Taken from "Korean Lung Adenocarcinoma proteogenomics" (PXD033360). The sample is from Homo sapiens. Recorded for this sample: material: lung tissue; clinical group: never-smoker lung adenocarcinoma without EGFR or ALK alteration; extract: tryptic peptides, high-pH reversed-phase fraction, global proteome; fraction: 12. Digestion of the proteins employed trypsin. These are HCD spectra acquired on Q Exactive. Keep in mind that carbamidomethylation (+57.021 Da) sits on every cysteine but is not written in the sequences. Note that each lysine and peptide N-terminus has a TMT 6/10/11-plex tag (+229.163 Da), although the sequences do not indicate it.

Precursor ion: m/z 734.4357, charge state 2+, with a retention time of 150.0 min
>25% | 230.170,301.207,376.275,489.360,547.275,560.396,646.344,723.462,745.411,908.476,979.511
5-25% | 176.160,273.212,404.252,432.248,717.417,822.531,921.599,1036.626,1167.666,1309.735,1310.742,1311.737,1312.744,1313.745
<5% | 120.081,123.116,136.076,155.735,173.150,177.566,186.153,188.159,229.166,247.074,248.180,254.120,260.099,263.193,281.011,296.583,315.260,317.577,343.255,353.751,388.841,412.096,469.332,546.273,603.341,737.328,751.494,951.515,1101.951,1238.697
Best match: AMDVVYALK
ID confidence: 99%
Molecular formula: C62[13C]8H116N12[15N]2O17S
Monoisotopic mass: 1466.8573 Da
Matched intensity: 83%
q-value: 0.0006
From protein: Histone H4 (H4C1, P62805)
Position in protein: 84-92
Protein's organism: Homo sapiens
Precursor neutral mass: 1466.857 Da
Order not shown by the fragments: none
Peak annotations:
376.275 y1 +K
489.360 y2 +L
560.396 y3 +A
723.462 y4 +Y
822.531 y5 +V
921.599 y6 +V
1036.626 y7 +D
1167.666 y8 +M
301.207 b1 +A
432.248 b2 +M
547.275 b3 +D
646.344 b4 +V
745.411 b5 +V
908.476 b6 +Y
979.511 b7 +A
273.212 a1
404.252 a2
717.417 a5
951.515 a7
247.074 internal-MD
136.076 Imm-Y
230.170 tag ion